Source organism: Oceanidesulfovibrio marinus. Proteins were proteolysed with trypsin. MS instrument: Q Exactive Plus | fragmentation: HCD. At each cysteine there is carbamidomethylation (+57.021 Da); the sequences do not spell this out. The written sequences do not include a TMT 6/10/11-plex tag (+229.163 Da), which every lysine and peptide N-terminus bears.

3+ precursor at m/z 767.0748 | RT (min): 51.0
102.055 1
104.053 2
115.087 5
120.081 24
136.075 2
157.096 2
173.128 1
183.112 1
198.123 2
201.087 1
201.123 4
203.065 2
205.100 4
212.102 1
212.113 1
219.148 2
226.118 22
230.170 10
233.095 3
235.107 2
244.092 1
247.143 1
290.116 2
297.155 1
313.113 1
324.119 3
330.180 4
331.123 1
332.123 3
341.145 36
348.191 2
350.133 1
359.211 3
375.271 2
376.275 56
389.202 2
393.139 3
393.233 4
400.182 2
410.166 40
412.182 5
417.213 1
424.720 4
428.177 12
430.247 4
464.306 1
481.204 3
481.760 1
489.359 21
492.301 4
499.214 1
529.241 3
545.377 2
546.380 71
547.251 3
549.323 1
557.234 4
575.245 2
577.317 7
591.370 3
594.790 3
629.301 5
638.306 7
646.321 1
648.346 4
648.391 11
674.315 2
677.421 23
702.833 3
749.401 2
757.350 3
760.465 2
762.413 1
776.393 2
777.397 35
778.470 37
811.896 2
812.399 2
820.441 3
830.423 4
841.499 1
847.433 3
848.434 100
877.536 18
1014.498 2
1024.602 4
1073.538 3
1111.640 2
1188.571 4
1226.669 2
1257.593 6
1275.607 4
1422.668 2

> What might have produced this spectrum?
EAFAEAPQDSFVTMGIK (99%)

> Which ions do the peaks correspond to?
848.434 [b(6)]; 546.380 [y(3)]; 376.275 [y(1)]; 778.470 [y(5)]; 341.145 [int(PQD)]; 777.397 [b(5)]; 120.081 [Imm-F]; 677.421 [y(4)]; 226.118 [int(PQ)]; 489.359 [y(2)]; 877.536 [y(6)]; 428.177 [int(PQDS)]; 230.170 [cleaved tag]; 577.317 [b(3)]; 1257.593 [b(10)-H2O]; 412.182 [int(APQD)]; 1275.607 [b(10)]; 1024.602 [y(7)]; 830.423 [b(6)-H2O]; 1188.571 [b(9)]; 201.123 [int(VT)]; 648.346 [b(4)]; 430.247 [b(2)]; 330.180 [int(FVT-H2O)]; 205.100 [int(TM-CO)]; 820.441 [a(6)]; 1073.538 [b(8)]; 233.095 [int(TM)]; 332.123 [int(DSF-H2O)]; 359.211 [b(1)]; 235.107 [int(SF)]; 1422.668 [b(11)]; 290.116 [int(TMG)]; 1111.640 [y(8)]; 219.148 [int(FV-CO)]; 104.053 [Imm-M]; 198.123 [int(PQ-CO)]; 203.065 [int(DS)]; 348.191 [int(FVT)]; 575.245 [int(PQDSF)]; 749.401 [a(5)]; 674.315 [int(PQDSFV)]; 1226.669 [y(9)]; 760.465 [y(5)-H2O]; 102.055 [Imm-E]; 183.112 [int(VT-H2O)]; 201.087 [int(AE)]; 173.128 [int(VT-CO)]; 247.143 [int(FV)]; 549.323 [a(3)]; 244.092 [int(QD)]; 313.113 [int(QDS-H2O)]; 297.155 [int(APQ)]; 350.133 [int(DSF)]; 331.123 [int(QDS)]

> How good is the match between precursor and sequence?
m/z (calc) = 767.0730; error = +2.3 ppm.

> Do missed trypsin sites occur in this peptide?
No.